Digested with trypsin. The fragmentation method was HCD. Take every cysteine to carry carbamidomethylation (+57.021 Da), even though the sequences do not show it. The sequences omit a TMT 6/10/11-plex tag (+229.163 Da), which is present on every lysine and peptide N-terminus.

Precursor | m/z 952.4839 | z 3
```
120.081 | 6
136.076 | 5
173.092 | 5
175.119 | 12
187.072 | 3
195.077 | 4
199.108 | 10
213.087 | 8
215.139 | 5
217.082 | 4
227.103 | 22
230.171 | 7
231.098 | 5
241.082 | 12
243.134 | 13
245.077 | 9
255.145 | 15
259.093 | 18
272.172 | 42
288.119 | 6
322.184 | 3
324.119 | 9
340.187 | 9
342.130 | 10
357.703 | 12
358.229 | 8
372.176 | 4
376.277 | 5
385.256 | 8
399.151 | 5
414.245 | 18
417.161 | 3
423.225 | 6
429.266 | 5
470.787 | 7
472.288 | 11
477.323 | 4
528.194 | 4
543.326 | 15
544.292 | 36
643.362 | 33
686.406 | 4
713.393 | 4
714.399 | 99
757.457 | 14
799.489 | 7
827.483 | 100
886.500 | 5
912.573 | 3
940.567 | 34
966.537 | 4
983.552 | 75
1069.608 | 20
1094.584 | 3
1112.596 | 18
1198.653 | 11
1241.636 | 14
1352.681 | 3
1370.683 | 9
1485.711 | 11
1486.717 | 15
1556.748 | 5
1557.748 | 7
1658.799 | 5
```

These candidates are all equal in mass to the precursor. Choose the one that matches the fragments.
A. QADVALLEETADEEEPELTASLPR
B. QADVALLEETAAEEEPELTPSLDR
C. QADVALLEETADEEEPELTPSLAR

The peptide is QADVALLEETADEEEPELTASLPR (A). Matched fragment ions of the b and y series: 22 for A, 12 for B and 19 for C.

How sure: firm
Peak assignments: 175.119 y1, 272.172 y2, 385.256 y3, 472.288 y4, 543.326 y5, 757.457 y7, 886.500 y8, 983.552 y9, 1112.596 y10, 1241.636 y11, 1370.683 y12, 1485.711 y13, 1556.748 y14, 358.229 b1, 429.266 b2, 544.292 b3, 643.362 b4, 714.399 b5, 827.483 b6, 940.567 b7, 1069.608 b8, 1198.653 b9, 255.145 y2-NH3, 1094.584 y10-H2O, 1352.681 y12-H2O, 686.406 a5, 799.489 a6, 912.573 a7, 173.092 int(TA), 187.072 int(AD), 199.108 int(EP-CO), 213.087 int(ET-H2O), 215.139 int(LT), 217.082 int(DE-CO), 227.103 int(EP), 231.098 int(ET), 241.082 int(EE-H2O), 243.134 int(LE), 245.077 int(DE), 259.093 int(EE), 288.119 int(TAD), 340.187 int(PEL), 372.176 int(LEE), 417.161 int(ETAD), 230.171 cleaved tag, 1486.717 y13 isotope, 1557.748 y14 isotope